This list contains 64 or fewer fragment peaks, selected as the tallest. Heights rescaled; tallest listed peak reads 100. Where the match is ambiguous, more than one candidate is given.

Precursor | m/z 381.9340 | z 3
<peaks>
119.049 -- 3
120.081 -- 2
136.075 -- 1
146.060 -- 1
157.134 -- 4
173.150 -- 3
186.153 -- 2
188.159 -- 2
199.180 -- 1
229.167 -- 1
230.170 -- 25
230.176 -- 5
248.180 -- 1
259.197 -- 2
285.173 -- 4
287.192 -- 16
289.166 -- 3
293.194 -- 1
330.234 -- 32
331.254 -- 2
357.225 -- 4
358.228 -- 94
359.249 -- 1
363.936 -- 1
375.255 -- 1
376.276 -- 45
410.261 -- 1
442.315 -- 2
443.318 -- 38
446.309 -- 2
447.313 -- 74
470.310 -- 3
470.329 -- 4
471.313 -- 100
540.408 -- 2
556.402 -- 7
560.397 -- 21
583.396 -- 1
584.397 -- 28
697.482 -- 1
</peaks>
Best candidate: [+229.1629]-GAIILAK[+229.1629] (98%)
Mods: a TMT 6/10/11-plex tag on the N-terminus and a TMT 6/10/11-plex tag on K7
Theoretical neutral mass: 1142.7793 Da
Share of listed intensity explained: 89%
Cleavages seen: 6 of 6
Protein match: Small ribosomal subunit protein uS5 (RPS2, P15880)
Organism: Homo sapiens
Assigned peaks:
| m/z | ion |
|---|---|
| 376.28 | y1 +K[+229.1629] |
| 447.31 | y2 +A |
| 560.40 | y3 +L |
| 287.19 | b1 +[+229.1629]-G |
| 358.23 | b2 +A |
| 471.31 | b3 +I |
| 584.40 | b4 +I |
| 697.48 | b5 +L |
| 359.25 | y1-NH3 |
| 259.20 | a1 |
| 330.23 | a2 |
| 443.32 | a3 |
| 556.40 | a4 |
| 230.17 | tag ion |

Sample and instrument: The sample material stems from Homo sapiens. Experimental condition: run type: fraction series; material: cells; fraction: 7. Protein cleavage by trypsin. MS/MS on Q Exactive HF, fragmentation by HCD.